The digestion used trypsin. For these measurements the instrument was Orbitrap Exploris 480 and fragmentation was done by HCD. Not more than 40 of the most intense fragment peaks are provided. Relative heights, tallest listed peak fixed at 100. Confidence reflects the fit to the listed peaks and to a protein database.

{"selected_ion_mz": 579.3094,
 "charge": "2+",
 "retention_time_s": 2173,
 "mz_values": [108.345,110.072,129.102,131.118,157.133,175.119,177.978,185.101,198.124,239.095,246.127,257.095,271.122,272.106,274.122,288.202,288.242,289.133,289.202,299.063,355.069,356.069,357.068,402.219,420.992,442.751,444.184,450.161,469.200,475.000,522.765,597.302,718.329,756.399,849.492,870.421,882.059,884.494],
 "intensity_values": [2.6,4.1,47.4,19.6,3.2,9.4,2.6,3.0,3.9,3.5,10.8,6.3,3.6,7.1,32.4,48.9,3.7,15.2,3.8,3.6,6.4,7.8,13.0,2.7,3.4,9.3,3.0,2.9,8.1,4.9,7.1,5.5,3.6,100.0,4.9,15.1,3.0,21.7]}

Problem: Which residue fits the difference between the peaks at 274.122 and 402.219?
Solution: The separation is 128.097, consistent with lysine (K) at residue mass 128.095.

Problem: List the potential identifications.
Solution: LC[+57.0215]KPQQDIR
ID confidence: confident

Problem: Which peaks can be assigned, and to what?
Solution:
y1+ 175.119
a2+ 246.127
b2+ 274.122
y2+ 288.202
int(C[+57.0215]K) 289.133
b3+ 402.219
y7++ 442.751
int(PQQD) 469.200
y8++ 522.765
y6+ 756.399
b7+ 870.421
y7+ 884.494

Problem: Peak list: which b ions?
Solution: b2, b3 and b7.

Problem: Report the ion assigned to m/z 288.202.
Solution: The annotation at m/z 288.202 is y2+, which stands for the last 2 residues (IR), charge 1+.

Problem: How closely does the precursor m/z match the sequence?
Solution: That is an error of +1.7 ppm, since the calculated m/z is 579.3084.

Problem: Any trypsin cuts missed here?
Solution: Missed cleavages: none.